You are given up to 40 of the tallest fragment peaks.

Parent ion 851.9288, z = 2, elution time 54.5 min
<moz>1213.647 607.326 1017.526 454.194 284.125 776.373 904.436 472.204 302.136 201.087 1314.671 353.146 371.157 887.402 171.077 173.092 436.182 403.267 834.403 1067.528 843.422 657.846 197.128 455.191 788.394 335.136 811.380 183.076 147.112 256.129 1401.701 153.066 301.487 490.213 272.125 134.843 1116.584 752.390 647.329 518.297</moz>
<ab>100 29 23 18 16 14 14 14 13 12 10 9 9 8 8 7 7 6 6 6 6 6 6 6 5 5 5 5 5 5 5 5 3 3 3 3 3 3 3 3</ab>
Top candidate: EATSTPVLQEEDK(+57.02)AK 75%
Measured neutral mass: 1701.843 Da
What each peak is: y1 = 147.112; a2 = 173.092; b2-H2O = 183.076; internal-PV = 197.128; b2 = 201.087; b3-H2O = 284.125; b3 = 302.136; b4-H2O = 371.157; y3 = 403.267; b5-H2O = 472.204; b5 = 490.213; y4 = 518.297; y10 2+ = 607.326; y5 = 647.329; y11 2+ = 657.846; y6 = 776.373; parent-NH3 2+ = 843.422; y7-NH3 = 887.402; y7 = 904.436; y8 = 1017.526; y9 = 1116.584; y10 = 1213.647; y11 = 1314.671; y12 = 1401.701

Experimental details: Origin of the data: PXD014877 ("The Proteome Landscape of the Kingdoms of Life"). Conditions of this sample: organism: Gallus gallus; fraction: high-pH fraction 7. Digestion enzyme: trypsin. Recorded with HCD fragmentation (instrument: Q Exactive).